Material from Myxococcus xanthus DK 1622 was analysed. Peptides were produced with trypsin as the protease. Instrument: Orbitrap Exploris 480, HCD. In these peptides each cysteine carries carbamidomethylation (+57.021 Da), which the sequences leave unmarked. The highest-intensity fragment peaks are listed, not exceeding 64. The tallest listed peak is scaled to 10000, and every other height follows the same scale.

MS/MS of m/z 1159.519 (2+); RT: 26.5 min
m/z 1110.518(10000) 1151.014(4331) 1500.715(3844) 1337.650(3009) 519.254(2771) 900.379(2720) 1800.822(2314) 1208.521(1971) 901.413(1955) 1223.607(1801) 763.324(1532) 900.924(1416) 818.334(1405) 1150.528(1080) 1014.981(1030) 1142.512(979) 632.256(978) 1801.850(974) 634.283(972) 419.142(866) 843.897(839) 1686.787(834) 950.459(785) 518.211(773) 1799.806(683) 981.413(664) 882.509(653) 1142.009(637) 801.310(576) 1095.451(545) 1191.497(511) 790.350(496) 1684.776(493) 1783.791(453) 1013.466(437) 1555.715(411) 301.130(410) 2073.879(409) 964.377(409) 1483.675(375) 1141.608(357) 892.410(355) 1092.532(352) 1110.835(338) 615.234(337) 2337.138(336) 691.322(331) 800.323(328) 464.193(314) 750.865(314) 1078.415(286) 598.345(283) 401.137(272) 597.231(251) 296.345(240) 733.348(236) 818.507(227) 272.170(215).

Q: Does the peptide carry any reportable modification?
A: No, nothing to report.

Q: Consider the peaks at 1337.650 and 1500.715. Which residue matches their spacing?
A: Subtraction gives 163.065, which matches the residue mass of tyrosine (Y) (163.063).

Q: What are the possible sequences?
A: SSDEVNWYNLPIHEDGSEAR (prob. 99%)

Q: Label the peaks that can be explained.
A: y5 = 519.25 | y6 +D = 634.28 | y7 +E = 763.32 | y8 +H = 900.38 | y9 +I = 1013.47 | y10 +P = 1110.52 | y11 +L = 1223.61 | y12 +N = 1337.65 | y13 +Y = 1500.72 | y13++ = 750.87 | y14 +W = 1686.79 | y14++ = 843.90 | y15 +N = 1800.82 | y15++ = 900.92 | y16++ +V = 950.46 | y17++ +E = 1014.98 | b4 = 419.14 | b5 +V = 518.21 | b6 +N = 632.26 | b7 +W = 818.33 | b8 +Y = 981.41 | b9 +N = 1095.45 | b10 +L = 1208.52 | b13 +PIH = 1555.72 | b14 +E = 1684.78 | b15 +D = 1799.81 | y13-NH3 = 1483.68 | y15-NH3 = 1783.79 | y15-NH3++ = 892.41 | b4-H2O = 401.14 | b6-NH3 = 615.23 | b7-H2O = 800.32 | b7-NH3 = 801.31 | b8-NH3 = 964.38 | b9-NH3 = 1078.42 | b10-NH3 = 1191.50 | precursor-H2O++ = 1150.53 | precursor-NH3++ = 1151.01 | internal NW = 301.13 | internal NWY = 464.19

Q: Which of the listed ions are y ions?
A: y5, y6, y7, y8, y9, y10, y11, y12, y13, y14, y15, y16 and y17.

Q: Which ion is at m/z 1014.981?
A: m/z 1014.981, ion y17++, the last 17 residues (EVNWYNLPIHEDGSEAR), charge 2+.

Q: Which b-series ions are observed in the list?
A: b4, b5, b6, b7, b8, b9, b10, b13, b14 and b15.

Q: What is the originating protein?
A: Uncharacterized protein (MXAN_7134, Q1CWH6), residues 56 to 75.